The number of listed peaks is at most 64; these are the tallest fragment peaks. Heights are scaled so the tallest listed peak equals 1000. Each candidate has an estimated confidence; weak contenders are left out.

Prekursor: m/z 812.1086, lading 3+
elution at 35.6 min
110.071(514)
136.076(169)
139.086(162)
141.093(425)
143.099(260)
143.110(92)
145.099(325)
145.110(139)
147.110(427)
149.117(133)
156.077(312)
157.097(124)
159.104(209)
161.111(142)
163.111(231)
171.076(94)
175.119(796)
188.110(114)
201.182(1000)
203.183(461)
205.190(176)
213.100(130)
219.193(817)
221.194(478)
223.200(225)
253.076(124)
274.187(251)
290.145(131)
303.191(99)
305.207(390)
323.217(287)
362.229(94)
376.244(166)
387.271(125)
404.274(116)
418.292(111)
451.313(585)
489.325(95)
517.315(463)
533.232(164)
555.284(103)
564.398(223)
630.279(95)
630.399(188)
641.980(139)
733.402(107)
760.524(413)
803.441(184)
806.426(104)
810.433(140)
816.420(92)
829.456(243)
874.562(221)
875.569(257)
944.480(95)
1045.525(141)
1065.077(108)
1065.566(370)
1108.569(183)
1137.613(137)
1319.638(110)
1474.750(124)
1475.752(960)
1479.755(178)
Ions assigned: 175.119 y1, 274.187 y2, 803.441 b8(2+), 810.433 b4, 829.456 y7, 944.480 y8, 1045.525 y9
Candidate peptides:
* [+304.2054]-KFDDFK[+304.2054]TDLQANEVR (prob. 70%)
* K[+304.2054]FDDFK[+304.2054]TDLQANEVR (prob. 10%)
Too few site-determining ions to place the modification firmly.
Measured neutral mass: 2433.304 Da

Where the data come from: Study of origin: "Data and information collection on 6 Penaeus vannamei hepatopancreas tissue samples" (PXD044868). The sample was prepared from Penaeus vannamei. Recorded for this sample: material: hepatopancreas; treatment: white spot syndrome virus infection; time: 12 h post infection. The protease here was trypsin. Data were collected on Q Exactive HF.